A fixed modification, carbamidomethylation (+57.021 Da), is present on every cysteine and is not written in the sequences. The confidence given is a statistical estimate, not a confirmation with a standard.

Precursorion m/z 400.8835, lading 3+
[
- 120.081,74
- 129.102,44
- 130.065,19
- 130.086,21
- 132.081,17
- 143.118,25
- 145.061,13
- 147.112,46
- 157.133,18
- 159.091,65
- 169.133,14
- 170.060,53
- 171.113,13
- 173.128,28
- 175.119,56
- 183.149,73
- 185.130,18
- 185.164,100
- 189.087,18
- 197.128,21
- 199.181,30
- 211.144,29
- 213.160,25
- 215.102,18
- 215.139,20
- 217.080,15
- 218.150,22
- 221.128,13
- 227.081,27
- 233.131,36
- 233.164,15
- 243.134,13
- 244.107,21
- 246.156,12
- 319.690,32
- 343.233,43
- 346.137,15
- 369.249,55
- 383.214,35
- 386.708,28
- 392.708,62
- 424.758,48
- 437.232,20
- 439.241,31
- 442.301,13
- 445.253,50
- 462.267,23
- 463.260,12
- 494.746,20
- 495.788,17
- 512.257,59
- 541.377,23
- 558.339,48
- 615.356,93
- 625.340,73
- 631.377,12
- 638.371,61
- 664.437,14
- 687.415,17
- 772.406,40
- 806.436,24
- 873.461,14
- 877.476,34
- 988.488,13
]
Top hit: IVDTFLEHAR (confidence 0.99)
Mods: none; Molecular formula: C54H85N15O16; Calculated monoisotopic mass: 1199.6299 Da; Precursor mass error: -1.0 ppm; Explained intensity: 28%; Bonds covered: 8 of 9; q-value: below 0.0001
Explained peaks:
120.081	Imm-F
175.119	y1
185.164	a2
213.160	b2
246.156	y2
383.214	y3
386.708	y6^2
437.232	y7^2
494.746	y8^2
512.257	y4
625.340	y5
772.406	y6
873.461	y7
988.488	y8

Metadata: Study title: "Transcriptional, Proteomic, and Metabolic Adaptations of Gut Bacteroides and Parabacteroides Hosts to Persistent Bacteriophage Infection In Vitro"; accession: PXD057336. The protease used was trypsin. The fragmentation method was HCD, and the measurements were made on Orbitrap Exploris 480.